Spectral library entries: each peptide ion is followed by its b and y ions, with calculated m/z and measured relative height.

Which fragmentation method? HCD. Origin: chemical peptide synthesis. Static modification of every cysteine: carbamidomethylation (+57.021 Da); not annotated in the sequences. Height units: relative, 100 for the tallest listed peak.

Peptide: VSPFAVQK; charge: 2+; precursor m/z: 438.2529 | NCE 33
'147.113' '31' (y_1)
'187.108' '31' (b_2)
'275.171' '25' (y_2)
'296.676' '2' (y_5²⁺)
'345.203' '100' (y_6²⁺)
'374.240' '23' (y_3)
'388.719' '5' (y_7²⁺)
'445.277' '56' (y_4)
'502.266' '5' (b_5)
'592.345' '71' (y_5)
'689.398' '55' (y_6)
'776.430' '12' (y_7)

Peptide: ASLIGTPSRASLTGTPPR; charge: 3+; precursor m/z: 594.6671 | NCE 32
'159.076' '3' (b_2)
'175.119' '2' (y_1)
'272.160' '7' (b_3)
'369.224' '3' (y_3)
'385.245' '2' (b_4)
'527.294' '4' (y_5)
'528.301' '1' (y_10²⁺)
'620.344' '25' (y_12²⁺)
'628.341' '4' (y_6)
'670.868' '11' (y_13²⁺)
'699.378' '100' (y_14²⁺)
'755.915' '38' (b_16²⁺)
'812.462' '7' (y_16²⁺)

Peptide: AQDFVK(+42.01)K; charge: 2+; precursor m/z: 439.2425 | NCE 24
'147.113' '7' (y_1)
'200.103' '39' (b_2)
'315.130' '9' (b_3)
'317.218' '14' (y_2)
'403.724' '10' (y_6²⁺)
'416.287' '10' (y_3)
'563.355' '16' (y_4)
'678.382' '100' (y_5)
'806.441' '2' (y_6)

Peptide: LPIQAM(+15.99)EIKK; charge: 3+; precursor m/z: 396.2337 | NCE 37
'147.113' '80' (y_1)
'194.650' '4' (y_3²⁺)
'211.144' '86' (b_2)
'275.208' '100' (y_2)
'324.228' '4' (b_3)
'332.689' '4' (y_5²⁺)
'368.207' '5' (y_6²⁺)
'388.292' '50' (y_3)
'432.236' '3' (y_7²⁺)
'452.287' '5' (b_4)
'517.334' '42' (y_4)
'523.324' '3' (b_5)
'664.370' '14' (y_5)
'735.407' '57' (y_6)
'863.466' '38' (y_7)
'976.550' '8' (y_8)

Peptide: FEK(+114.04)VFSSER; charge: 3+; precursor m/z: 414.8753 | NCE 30
'175.119' '16' (y_1)
'196.100' '1' (y_3²⁺)
'239.616' '2' (y_4²⁺)
'260.132' '3' (b_3²⁺)
'277.118' '16' (b_2)
'304.162' '7' (y_2)
'313.151' '2' (y_5²⁺)
'391.194' '35' (y_3)
'478.226' '100' (y_4)
'483.754' '2' (y_7²⁺)
'519.256' '14' (b_3)
'618.325' '8' (b_4)
'625.294' '54' (y_5)
'724.362' '10' (y_6)

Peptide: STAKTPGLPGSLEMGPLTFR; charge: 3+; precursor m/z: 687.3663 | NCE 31
'175.119' '9' (y_1)
'189.087' '5' (b_2)
'317.190' '12' (y_5²⁺)
'322.187' '11' (y_2)
'345.700' '1' (y_6²⁺)
'388.219' '2' (b_4)
'411.221' '2' (y_7²⁺)
'423.235' '11' (y_3)
'427.243' '2' (b_9²⁺)
'455.753' '2' (b_10²⁺)
'489.267' '9' (b_5)
'499.269' '5' (b_11²⁺)
'536.319' '2' (y_4)
'633.372' '46' (y_5)
'643.341' '9' (b_7)
'652.837' '33' (y_12²⁺)
'690.393' '100' (y_6)
'756.425' '64' (b_8)
'786.416' '1' (y_15²⁺)
'821.434' '73' (y_7)
'910.499' '6' (b_10)
'950.476' '58' (y_8)
'997.531' '13' (b_11)
'1063.560' '12' (y_9)
'1150.593' '7' (y_10)
'1207.614' '10' (y_11)
'1239.658' '11' (b_13)
'1304.667' '6' (y_12)

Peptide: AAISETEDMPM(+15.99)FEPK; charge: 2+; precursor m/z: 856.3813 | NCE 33
'143.081' '18' (b_2)
'147.113' '9' (y_1)
'244.166' '70' (y_2)
'256.166' '30' (b_3)
'343.198' '17' (b_4)
'373.208' '10' (y_3)
'472.240' '6' (b_5)
'520.277' '13' (y_4)
'573.288' '5' (b_6)
'667.312' '3' (y_5)
'764.365' '100' (y_6)
'817.357' '8' (b_8)
'895.405' '37' (y_7)
'1010.432' '40' (y_8)
'1139.475' '27' (y_9)
'1240.522' '46' (y_10)
'1369.565' '12' (y_11)
'1456.597' '37' (y_12)